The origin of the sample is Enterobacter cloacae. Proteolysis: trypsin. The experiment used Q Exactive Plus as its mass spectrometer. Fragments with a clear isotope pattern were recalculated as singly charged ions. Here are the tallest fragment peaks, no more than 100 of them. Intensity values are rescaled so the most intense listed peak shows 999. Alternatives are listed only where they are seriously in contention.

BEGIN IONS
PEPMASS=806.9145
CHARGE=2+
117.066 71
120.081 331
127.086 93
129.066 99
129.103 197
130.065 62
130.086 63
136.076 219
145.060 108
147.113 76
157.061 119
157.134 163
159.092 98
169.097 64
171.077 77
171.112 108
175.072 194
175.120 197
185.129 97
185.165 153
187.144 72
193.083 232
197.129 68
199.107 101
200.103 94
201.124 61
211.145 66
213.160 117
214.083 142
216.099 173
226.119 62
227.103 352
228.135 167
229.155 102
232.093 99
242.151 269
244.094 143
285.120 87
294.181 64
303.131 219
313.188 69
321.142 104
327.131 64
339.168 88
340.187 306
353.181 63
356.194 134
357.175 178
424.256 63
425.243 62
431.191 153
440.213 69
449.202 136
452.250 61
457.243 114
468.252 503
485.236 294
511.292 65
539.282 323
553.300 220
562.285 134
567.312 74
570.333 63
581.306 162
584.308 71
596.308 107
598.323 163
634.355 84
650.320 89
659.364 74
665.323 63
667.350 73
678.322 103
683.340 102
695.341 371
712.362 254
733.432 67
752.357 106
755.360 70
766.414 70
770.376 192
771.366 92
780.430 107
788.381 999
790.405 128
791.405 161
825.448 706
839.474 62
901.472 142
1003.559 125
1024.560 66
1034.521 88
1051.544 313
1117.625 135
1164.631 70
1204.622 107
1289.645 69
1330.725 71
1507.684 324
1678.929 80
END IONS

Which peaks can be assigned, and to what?
788.381 = y8, 825.448 = b8, 695.341 = b7-NH3, 539.282 = internal PELQA, 1051.544 = b10, 340.187 = internal LPE, 485.236 = b5, 242.151 = b3, 712.362 = b7, 193.083 = y2, 303.131 = y4-H2O, 175.072 = y2-H2O, 770.376 = y8-H2O, 357.175 = internal LNE, 216.099 = internal AGS, 598.323 = b6, 431.191 = y5-H2O, 901.472 = y9, 449.202 = y5, 562.285 = y6, 356.194 = b4, 457.243 = a5, 596.308 = internal PELQAG, 321.142 = y4, 232.093 = y3-H2O, 129.066 = b2, 339.168 = b4-NH3, 1034.521 = b10-NH3, 1164.631 = b11, 313.188 = internal LQA

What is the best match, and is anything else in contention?
AGLNEINLPELQAGSS
Estimated confidence: confident

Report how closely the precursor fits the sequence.
Compared with the calculated m/z (806.9125), the error amounts to +2.5 ppm.

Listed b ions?
b2, b3, b4, b5, b6, b7, b8, b10 and b11.

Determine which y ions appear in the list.
y2, y4, y5, y6, y8 and y9.

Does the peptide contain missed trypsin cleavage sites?
No, none.